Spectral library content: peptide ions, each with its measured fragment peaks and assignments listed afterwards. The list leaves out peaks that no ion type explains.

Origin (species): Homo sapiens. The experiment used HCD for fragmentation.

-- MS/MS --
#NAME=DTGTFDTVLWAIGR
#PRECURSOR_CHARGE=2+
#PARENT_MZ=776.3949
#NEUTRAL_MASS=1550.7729
* ion 173.130: 100 [TV-CO internal]
* ion 715.430: 100 [y6]
* ion 602.347: 78 [y5]
* ion 120.082: 73 [immonium F]
* ion 416.265: 67 [y4]
* ion 232.142: 53 [y2]
* ion 175.120: 51 [y1]
* ion 1030.574: 50 [y9]
* ion 915.548: 47 [y8]
* ion 159.093: 46 [immonium W]
* ion 217.083: 31 [b2]
* ion 1177.642: 27 [y10]
* ion 345.228: 27 [y3]
* ion 201.125: 26 [TV internal]
* ion 158.093: 24 [y1-NH3]
* ion 199.073: 23 [b2-H2O]
* ion 357.143: 21 [b4-H2O]
* ion 189.089: 20 [a2]
* ion 256.094: 17 [b3-H2O]
* ion 215.115: 16 [y2-NH3]
* ion 263.104: 14 [FD internal]
* ion 371.209: 13 [LWA internal]
* ion 159.077: 13 [TG internal]
* ion 171.114: 13 [IG internal]
* ion 504.214: 12 [b5-H2O]
* ion 183.114: 11 [TV-H2O internal]
* ion 522.226: 11 [b5]
* ion 258.125: 11 [WA internal]
Reliability: 0.99

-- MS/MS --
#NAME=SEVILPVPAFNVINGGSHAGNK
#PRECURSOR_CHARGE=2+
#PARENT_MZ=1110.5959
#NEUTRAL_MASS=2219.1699
* ion 316.150: 100 [b3]
* ion 1482.744: 52 [y15]
* ion 1678.865: 46 [y17]
* ion 429.234: 45 [b4]
* ion 217.082: 41 [b2]
* ion 841.391: 18 [y9]
* ion 741.876: 13 [y15++]
* ion 401.239: 13 [a4]
* ion 954.475: 13 [y10]
* ion 727.348: 12 [y8]
* ion 1661.844: 9 [y17-NH3]
* ion 1465.719: 9 [y15-NH3]
* ion 529.276: 8 [PAFNV internal]
* ion 542.318: 8 [b5]
* ion 169.133: 7 [PV-CO internal]
* ion 1167.590: 6 [y12]
* ion 1314.653: 6 [y13]
* ion 213.160: 6 [VI internal]
* ion 197.128: 5 [PV internal]
* ion 514.323: 5 [a5]
* ion 411.223: 5 [b4-H2O]
* ion 211.144: 5 [LP internal]
* ion 526.273: 4 [y5]
* ion 185.164: 4 [VI-CO internal]
* ion 389.215: 4 [y4]
* ion 670.326: 4 [y7]
* ion 733.361: 4 [y15-NH3++]
* ion 430.208: 4 [PAFN internal]
* ion 318.176: 4 [y3]
* ion 1791.947: 4 [y18]
* ion 639.372: 4 [b6]
* ion 310.213: 4 [LPV internal]
* ion 1581.819: 4 [y16]
* ion 298.139: 3 [b3-H2O]
* ion 1660.860: 3 [y17-H2O]
* ion 1464.729: 3 [y15-H2O]
* ion 1053.542: 3 [y11]
* ion 1385.687: 3 [y14]
* ion 524.308: 3 [b5-H2O]
* ion 169.097: 3 [PA internal]
* ion 288.156: 3 [a3]
* ion 613.303: 2 [y6]
* ion 642.361: 2 [PAFNVI internal]
Reliability: 0.99